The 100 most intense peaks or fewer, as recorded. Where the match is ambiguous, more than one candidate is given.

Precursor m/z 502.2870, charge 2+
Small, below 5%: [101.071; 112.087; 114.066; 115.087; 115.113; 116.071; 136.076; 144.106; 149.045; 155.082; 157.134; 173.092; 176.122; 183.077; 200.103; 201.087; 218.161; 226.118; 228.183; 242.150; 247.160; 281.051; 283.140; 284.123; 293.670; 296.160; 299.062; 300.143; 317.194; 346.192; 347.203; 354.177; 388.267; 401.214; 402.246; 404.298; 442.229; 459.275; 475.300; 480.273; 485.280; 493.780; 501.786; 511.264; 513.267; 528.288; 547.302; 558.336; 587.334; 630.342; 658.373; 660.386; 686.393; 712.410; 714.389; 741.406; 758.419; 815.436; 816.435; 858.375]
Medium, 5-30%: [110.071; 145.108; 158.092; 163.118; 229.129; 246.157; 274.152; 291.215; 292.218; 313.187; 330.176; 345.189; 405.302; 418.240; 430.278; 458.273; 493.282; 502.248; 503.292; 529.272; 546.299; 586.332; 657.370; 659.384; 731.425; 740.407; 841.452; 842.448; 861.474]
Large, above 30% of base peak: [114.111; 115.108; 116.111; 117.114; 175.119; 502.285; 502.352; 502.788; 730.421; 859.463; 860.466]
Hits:
- [+144.1021]-EAIQATAR 99%
Elemental formula: C39[13C]3H74N13[15N]O14
Calculated monoisotopic mass: 1002.5580 Da
Precursor mass error: +1.4 ppm
Explained intensity: 69%
Bonds covered: 7 of 7
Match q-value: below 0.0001
Neutral mass: 1002.559 Da
Order taken from the database: none
Assignments: {"117.114": "reporter", "116.111": "reporter", "502.285": "precursor 2+", "114.111": "reporter", "115.108": "reporter", "730.421": "y(7)", "175.119": "y(1)", "502.788": "precursor 2+ iso1", "345.189": "b(2)", "546.299": "y(5)", "246.157": "y(2)", "586.332": "b(4)", "458.273": "b(3)", "274.152": "b(1)", "145.108": "cleaved tag", "659.384": "y(6)", "731.425": "y(7) iso1", "158.092": "y(1)-NH3", "418.240": "y(4)", "430.278": "a(3)", "657.370": "b(5)", "229.129": "y(2)-NH3", "529.272": "y(5)-NH3", "313.187": "AIQ internal", "740.407": "b(6)-H2O", "330.176": "y(3)-NH3", "493.282": "precursor-H2O 2+", "503.292": "precursor 2+ iso2", "317.194": "a(2)", "242.150": "IQ internal", "176.122": "y(1) iso1", "401.214": "y(4)-NH3", "660.386": "y(6) iso1", "173.092": "AT internal", "547.302": "y(5) iso1", "459.275": "b(3) iso1", "347.203": "y(3)", "112.087": "Imm-R-NH3", "758.419": "b(6)", "528.288": "y(5)-H2O", "101.071": "Imm-Q", "587.334": "b(4) iso1", "493.780": "precursor-H2O 2+ iso1", "200.103": "QA internal", "115.113": "reporter", "658.373": "b(5) iso1", "346.192": "b(2) iso1", "558.336": "a(4)", "155.082": "AT-H2O internal", "247.160": "y(2) iso1", "712.410": "y(7)-H2O", "741.406": "b(6)-H2O iso1"}

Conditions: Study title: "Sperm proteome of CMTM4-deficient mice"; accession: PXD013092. Sample source (organism): Mus musculus. Experimental condition: material: sperm; itraq mix: Cmtm4 knockout and wild type. Proteins were cut into peptides with trypsin. Note that the instrument was Q Exactive.